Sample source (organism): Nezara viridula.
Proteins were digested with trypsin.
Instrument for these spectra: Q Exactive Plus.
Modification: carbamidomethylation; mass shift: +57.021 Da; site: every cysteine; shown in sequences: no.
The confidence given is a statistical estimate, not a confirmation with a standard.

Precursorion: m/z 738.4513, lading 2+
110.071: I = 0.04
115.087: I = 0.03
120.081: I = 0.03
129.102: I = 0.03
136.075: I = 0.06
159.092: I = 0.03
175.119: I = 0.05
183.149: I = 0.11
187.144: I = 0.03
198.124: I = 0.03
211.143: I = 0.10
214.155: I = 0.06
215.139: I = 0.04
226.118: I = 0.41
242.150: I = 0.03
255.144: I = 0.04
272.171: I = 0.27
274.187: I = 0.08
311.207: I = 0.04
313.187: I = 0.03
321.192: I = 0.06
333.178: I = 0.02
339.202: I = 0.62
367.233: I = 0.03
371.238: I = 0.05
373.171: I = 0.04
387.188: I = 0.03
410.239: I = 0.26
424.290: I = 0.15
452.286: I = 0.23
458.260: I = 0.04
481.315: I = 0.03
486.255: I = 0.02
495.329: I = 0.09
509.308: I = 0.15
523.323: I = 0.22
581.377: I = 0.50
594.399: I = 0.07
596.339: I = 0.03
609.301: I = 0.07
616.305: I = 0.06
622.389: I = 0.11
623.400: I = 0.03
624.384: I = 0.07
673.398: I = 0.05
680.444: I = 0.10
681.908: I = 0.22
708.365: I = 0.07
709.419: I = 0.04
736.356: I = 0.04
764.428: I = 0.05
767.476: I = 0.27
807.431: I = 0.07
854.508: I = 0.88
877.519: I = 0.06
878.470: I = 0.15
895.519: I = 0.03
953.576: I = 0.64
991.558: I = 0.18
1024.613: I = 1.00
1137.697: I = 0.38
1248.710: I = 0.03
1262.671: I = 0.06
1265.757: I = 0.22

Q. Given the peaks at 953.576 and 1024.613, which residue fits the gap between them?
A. For a gap of 71.037, the match is alanine (A), with residue mass 71.037.

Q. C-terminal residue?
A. Arginine, symbol R.

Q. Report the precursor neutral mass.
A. 1474.888 Da = 2 × (m/z − 1.00728).

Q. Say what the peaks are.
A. 175.119 y1; 183.149 a2; 198.124 int(PQ-CO); 211.143 b2; 214.155 int(QI-CO); 226.118 int(PQ); 242.150 int(QI); 255.144 y2-NH3; 272.171 y2; 311.207 a3; 313.187 int(QIA); 321.192 b3-H2O; 339.202 b3; 371.238 y3; 410.239 int(PQIA); 424.290 a4; 452.286 b4; 495.329 a5; 509.308 int(PQIAV); 523.323 b5; 581.377 y5; 594.399 a6; 596.339 int(PQIAVS); 622.389 b6; 673.398 y13-NH3 2+; 680.444 y6; 681.908 y13 2+; 709.419 b7; 767.476 y7; 854.508 y8; 877.519 b9-H2O; 895.519 b9; 953.576 y9; 1024.613 y10; 1137.697 y11; 1265.757 y12

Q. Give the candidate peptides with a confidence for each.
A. {"LPQIAVSSVPLVPR": 0.99}